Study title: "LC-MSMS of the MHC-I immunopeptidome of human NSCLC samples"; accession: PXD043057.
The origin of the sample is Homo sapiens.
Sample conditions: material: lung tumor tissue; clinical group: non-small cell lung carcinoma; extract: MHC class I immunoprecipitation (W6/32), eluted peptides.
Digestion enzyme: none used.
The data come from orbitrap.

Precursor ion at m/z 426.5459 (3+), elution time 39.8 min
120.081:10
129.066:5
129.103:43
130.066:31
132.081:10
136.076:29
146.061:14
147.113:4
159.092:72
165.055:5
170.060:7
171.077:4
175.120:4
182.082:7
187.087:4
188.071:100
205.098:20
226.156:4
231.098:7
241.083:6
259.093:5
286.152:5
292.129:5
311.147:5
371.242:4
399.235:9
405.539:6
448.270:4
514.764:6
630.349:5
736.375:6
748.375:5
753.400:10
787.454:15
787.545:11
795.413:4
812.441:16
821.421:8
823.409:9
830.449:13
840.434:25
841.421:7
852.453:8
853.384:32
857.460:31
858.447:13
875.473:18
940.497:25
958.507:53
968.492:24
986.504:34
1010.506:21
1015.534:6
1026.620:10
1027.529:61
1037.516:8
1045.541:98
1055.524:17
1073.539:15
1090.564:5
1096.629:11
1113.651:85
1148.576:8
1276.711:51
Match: EEIRRSSQSW - 99%
Error: -0.1 ppm | Share of listed intensity explained: 37% | Bonds covered: 5 of 9 | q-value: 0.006 | Measured neutral mass: 1276.616 Da
Annotated peaks:
  205.098 y1 +W
  292.129 y2 +S
  1148.576 y9
  259.093 b2 +EE
  858.447 b7
  986.504 b8 +Q
  1073.539 b9 +S
  187.087 y1-H2O
  241.083 b2-H2O
  753.400 b6-H2O
  840.434 b7-H2O
  841.421 b7-NH3
  968.492 b8-H2O
  1055.524 b9-H2O
  231.098 a2
  830.449 a7
  958.507 a8
  1045.541 a9
  399.235 int EIR
  159.092 immonium W